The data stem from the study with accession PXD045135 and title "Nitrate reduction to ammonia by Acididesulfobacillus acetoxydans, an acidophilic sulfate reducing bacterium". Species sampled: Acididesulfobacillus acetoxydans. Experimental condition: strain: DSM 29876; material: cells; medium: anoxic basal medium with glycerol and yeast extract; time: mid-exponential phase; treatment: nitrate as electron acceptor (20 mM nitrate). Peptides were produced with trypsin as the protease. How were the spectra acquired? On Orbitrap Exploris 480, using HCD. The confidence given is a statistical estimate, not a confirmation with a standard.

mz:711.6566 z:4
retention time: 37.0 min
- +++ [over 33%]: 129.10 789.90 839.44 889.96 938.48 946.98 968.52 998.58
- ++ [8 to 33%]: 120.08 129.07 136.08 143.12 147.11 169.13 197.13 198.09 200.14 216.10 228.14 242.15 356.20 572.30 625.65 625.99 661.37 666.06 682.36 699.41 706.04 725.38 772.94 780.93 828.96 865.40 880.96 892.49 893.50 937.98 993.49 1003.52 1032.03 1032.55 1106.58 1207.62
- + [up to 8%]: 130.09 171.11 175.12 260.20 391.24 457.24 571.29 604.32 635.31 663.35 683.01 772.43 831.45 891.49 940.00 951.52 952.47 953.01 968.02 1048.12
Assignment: VGSATSFVVPELLALEPKRFEELRR
Assignment confidence: 60%
Observed mass: 2842.597 Da
Assignments: y1 = 175.12; y12++ = 772.43; y16++ = 998.58; y16+++ = 666.06; y17++ = 1048.12; y6-H2O = 831.45; a2 = 129.10; F immonium = 120.08; y12++ isotope = 772.94
Likely also present: AGINTVEELTLKTEEDMIK (3+), giving b2 = 129.07; y1 = 147.11; b3 = 242.15; y2 = 260.20; b4 = 356.20; y3 = 391.24; b5 = 457.24; y5 = 635.31; y7 = 865.40; y8 = 993.49; y9 = 1106.58